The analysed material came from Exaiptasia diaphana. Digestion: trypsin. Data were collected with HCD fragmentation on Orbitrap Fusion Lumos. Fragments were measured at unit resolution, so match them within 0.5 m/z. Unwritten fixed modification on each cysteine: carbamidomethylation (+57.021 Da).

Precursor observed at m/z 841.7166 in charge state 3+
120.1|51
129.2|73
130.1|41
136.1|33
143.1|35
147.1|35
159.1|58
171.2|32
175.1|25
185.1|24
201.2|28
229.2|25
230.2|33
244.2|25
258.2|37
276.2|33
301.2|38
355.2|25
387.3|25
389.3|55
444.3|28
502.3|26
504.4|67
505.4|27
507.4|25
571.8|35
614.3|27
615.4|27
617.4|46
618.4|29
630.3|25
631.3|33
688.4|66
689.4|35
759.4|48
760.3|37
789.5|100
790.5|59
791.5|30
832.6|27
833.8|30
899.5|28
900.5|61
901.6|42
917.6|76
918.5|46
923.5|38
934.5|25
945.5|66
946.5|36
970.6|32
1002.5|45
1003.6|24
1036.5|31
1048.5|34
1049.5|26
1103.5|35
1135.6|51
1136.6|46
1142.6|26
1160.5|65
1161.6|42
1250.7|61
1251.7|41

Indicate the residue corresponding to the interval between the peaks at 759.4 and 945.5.
Here the gap is 186.1, a match for tryptophan (W) with its residue mass of 186.1.

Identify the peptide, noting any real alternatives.
KPECDEWGTGLDSMQTALDLEK
Chance of being right: 0.99

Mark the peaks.
147.1 (y1); 159.1 (immonium W); 258.2 (b4^2+ or y2-H2O); 276.2 (y2); 355.2 (b3); 389.3 (y3); 504.4 (y4); 505.4 (y4 isotope); 617.4 (y5); 630.3 (b5); 688.4 (y6); 689.4 (y6 isotope); 759.4 (b6); 789.5 (y7); 790.5 (y7 isotope); 899.5 (y8-H2O); 917.6 (y8); 945.5 (b7); 946.5 (b7 isotope); 1002.5 (b8); 1003.6 (b8 isotope); 1048.5 (y9); 1049.5 (y9 isotope); 1103.5 (b9); 1135.6 (y10); 1136.6 (y10 isotope); 1142.6 (b10-H2O); 1160.5 (b10); 1161.6 (b10 isotope); 1250.7 (y11); 1251.7 (y11 isotope)

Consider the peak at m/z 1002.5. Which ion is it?
For m/z 1002.5, the assignment is b8: the first 8 residues (KPECDEWG), charge 1+.

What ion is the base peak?
That's y7 at m/z 789.5, in other words the last 7 residues (TALDLEK), charge 1+.